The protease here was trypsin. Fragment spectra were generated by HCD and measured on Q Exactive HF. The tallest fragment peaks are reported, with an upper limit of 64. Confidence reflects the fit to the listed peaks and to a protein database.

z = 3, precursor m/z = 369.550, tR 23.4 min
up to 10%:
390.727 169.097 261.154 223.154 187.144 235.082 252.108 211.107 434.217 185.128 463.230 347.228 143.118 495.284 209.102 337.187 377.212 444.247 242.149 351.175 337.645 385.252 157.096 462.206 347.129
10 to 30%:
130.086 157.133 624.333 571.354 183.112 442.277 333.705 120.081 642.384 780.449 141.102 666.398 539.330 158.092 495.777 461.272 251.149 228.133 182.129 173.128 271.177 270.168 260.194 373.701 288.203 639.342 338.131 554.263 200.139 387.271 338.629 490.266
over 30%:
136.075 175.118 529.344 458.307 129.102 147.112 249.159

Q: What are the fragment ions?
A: y1 +R at 175.118; y2 +L at 288.203; y3 +V at 387.271; y4 +A at 458.307; y5 +A at 529.344; y6 +H at 666.398; y6++ at 333.705; y7 +N at 780.449; y7++ at 390.727; b2 +VQ at 228.133; y1-NH3 at 158.092; y2-NH3 at 271.177; y9-NH3++ at 495.777; b2-NH3 at 211.107; a2 at 200.139; int AAV at 242.149; int VNH at 351.175

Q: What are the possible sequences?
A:
1) VQVNHAAVLR, confident

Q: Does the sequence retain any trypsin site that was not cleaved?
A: Zero missed sites.